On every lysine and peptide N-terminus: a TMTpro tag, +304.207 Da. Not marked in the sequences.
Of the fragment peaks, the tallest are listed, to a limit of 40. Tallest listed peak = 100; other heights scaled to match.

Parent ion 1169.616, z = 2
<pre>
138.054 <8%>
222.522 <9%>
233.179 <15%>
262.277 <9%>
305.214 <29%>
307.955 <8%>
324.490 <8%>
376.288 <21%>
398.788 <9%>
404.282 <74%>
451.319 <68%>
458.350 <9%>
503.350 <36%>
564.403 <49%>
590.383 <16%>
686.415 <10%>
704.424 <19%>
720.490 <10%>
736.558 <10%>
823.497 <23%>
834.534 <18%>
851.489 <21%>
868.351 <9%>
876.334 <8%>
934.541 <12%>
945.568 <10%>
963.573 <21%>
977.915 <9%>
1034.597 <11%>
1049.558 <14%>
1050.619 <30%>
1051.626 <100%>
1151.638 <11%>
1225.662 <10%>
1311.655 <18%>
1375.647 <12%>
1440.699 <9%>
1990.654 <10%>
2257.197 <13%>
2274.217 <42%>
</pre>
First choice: VVSNFM(ox)DFDENGVLK 0.99
PTMs: oxidation on M6
Chemical formula: C92[13C]14H166N20[15N]4O32S
Explained intensity: 59%
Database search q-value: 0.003
Protein's organism: Mus musculus
Observed mass: 2337.217 Da
Order not fixed by the main ion series: M6-D7, F8-D9, G12-V13
Peak identities:
| m/z | ion |
|---|---|
| 305.214 | tag ion |
| 376.288 | a1 |
| 404.282 | b1 |
| 451.319 | y1 |
| 503.350 | b2 |
| 564.403 | y2 |
| 590.383 | b3 |
| 686.415 | b4-H2O |
| 704.424 | b4 |
| 720.490 | y4 |
| 823.497 | a5 |
| 834.534 | y5 |
| 851.489 | b5 |
| 945.568 | y6-H2O |
| 963.573 | y6 |
| 1049.558 | b7-CH4SO |
| 1225.662 | y8 |
| 1311.655 | b9-CH4SO |
| 1375.647 | b9 |
| 1440.699 | b10-CH4SO |

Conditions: Species of origin: Mus musculus. Experimental condition: strain: C57BL/6J; genotype: wild type; mixed in run: ages 6, 15, 24 and 30 months. The proteins were cleaved with trypsin. Source instrument: Orbitrap Fusion Lumos.